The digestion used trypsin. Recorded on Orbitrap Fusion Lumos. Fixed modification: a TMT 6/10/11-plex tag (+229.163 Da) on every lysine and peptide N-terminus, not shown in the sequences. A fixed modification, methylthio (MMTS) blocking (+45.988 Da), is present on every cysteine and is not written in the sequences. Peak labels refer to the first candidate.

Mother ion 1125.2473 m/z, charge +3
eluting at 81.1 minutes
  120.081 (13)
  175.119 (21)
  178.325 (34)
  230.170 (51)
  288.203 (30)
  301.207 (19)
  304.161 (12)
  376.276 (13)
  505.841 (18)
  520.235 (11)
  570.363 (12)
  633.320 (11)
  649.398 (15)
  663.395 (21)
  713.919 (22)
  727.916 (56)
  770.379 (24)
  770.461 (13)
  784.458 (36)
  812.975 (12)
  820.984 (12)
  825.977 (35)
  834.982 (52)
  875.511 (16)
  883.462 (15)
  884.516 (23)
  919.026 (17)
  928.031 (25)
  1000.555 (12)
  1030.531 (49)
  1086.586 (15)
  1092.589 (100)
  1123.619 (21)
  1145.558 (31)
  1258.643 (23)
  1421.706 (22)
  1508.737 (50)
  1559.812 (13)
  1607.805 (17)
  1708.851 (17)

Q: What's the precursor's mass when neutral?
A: Using (m/z − 1.00728) × 3, the mass is 3372.720 Da.

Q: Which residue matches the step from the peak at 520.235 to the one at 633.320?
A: A residue mass of 113.084, that of leucine or isoleucine (L/I), matches the observed gap of 113.085.

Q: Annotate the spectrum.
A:
* 175.119 = y1 +R
* 304.161 = y2 +E
* 520.235 = y4 +SE
* 633.320 = y5 +L
* 770.379 = y6 +H
* 883.462 = y7 +L
* 1030.531 = y8 +F
* 1145.558 = y9 +D
* 1258.643 = y10 +I
* 1421.706 = y11 +Y
* 1508.737 = y12 +S
* 1607.805 = y13 +V
* 1708.851 = y14 +T
* 301.207 = b1 +A
* 505.841 = b6-98^2
* 570.363 = b7-98^2
* 663.395 = b9-98^2
* 727.916 = b10-98^2
* 784.458 = b11-98^2
* 834.982 = b12-98^2
* 884.516 = b13-98^2
* 928.031 = b14-98^2
* 1123.619 = b17-98^2
* 1092.589 = p-98^3
* 120.081 = imm F
* 230.170 = tag ion

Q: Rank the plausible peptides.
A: ALGKIS[+79.9663]EGEELTVSYIDFLHLSEER
ID confidence: secure
Lower-ranked matches: none

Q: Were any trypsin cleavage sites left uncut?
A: It contains 1, located after K4.

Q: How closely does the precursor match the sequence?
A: The error is -1.8 ppm relative to the theoretical m/z of 1125.2493.